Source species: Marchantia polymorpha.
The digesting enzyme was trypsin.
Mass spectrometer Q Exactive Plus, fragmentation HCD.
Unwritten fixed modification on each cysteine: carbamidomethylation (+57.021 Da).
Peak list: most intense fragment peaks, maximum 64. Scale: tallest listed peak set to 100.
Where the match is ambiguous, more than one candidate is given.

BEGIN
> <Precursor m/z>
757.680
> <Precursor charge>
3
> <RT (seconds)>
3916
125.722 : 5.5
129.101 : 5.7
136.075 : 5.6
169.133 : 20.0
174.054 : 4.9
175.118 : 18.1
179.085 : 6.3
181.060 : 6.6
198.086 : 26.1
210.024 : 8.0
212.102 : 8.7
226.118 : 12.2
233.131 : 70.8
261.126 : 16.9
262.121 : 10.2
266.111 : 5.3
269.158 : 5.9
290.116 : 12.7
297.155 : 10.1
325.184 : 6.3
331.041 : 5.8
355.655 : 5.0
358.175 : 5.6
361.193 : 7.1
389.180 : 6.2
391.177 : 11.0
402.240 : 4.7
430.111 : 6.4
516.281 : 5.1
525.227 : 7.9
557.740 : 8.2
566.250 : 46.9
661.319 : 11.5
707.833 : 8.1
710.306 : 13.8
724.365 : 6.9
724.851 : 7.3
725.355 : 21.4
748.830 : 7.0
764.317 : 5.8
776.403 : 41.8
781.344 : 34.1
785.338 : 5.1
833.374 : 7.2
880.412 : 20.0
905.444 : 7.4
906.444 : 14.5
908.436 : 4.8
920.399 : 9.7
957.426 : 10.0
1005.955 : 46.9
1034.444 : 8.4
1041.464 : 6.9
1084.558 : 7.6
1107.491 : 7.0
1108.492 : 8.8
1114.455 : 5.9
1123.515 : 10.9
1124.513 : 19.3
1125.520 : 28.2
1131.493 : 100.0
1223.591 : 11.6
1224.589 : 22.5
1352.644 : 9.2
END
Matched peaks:
y_1	175.118
y_2	361.193
y_4	661.319
y_6	833.374
y_7	920.399
y_8	1034.444
y_9	1131.493
y_9 2+	566.250
y_18 2+	957.426
y_19 2+	1005.955
b_2	261.126
b_3	358.175
b_8	785.338
b_11	1041.464
y_9-NH3	1114.455
y_9-NH3 2+	557.740
b_12-NH3	1123.515
a_2	233.131
internal PN	212.102
internal PPGSAD	525.227
Imm-Y	136.075
Peptide matches: {"M(ox)LPPGSADANAVPNSGDYHWR": "high, 99%"}
Matched intensity: 46% | Bond coverage: 11 of 20 | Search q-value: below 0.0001 | Measured neutral mass: 2270.018 Da | Order not fixed by the main ion series: M1-L2, P4-D8, A9-A11, G16-D17, Y18-H19